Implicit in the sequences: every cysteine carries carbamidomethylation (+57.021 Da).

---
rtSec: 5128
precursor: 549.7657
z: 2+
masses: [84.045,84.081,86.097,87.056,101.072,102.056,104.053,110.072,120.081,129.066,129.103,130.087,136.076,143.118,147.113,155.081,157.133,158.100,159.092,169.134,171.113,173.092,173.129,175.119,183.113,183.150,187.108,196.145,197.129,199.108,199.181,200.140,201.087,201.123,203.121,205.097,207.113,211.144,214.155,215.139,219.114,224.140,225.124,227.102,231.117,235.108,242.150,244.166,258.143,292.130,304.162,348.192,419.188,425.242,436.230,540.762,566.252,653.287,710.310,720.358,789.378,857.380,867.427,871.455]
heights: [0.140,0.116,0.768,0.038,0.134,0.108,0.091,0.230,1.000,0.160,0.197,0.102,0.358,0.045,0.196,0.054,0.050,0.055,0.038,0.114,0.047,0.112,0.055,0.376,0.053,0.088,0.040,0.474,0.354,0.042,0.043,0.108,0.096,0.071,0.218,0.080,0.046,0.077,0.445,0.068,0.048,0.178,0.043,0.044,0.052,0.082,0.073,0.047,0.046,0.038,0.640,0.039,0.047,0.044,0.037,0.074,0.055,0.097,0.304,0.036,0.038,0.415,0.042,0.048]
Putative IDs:
1. QIFGSFDER | 99%
Modifications: none
Chemical formula: C49H71N13O16
Calculated monoisotopic mass: 1097.5142 Da
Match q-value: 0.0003
Taxon: Caenorhabditis elegans
Observed mass: 1097.517 Da
Residues whose order the peaks leave open: Q1-I2
Fragment annotation: 175.119 -> y1, 304.162 -> y2, 419.188 -> y3, 566.252 -> y4, 653.287 -> y5, 710.310 -> y6, 857.380 -> y7, 242.150 -> b2, 224.140 -> b2-18, 225.124 -> b2-17, 101.072 -> a1, 214.155 -> a2, 540.762 -> parent-18(2+), 205.097 -> internal FG, 207.113 -> internal SF-28, 235.108 -> internal SF, 292.130 -> internal FGS, 84.045 -> imm. E-18, 86.097 -> imm. L/I, 102.056 -> imm. E, 120.081 -> imm. F

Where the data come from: Organisms in this study: Caenorhabditis elegans and Homo sapiens. Digestion protease: trypsin. The mass spectrometer used was Q Exactive HF, with HCD as the fragmentation method.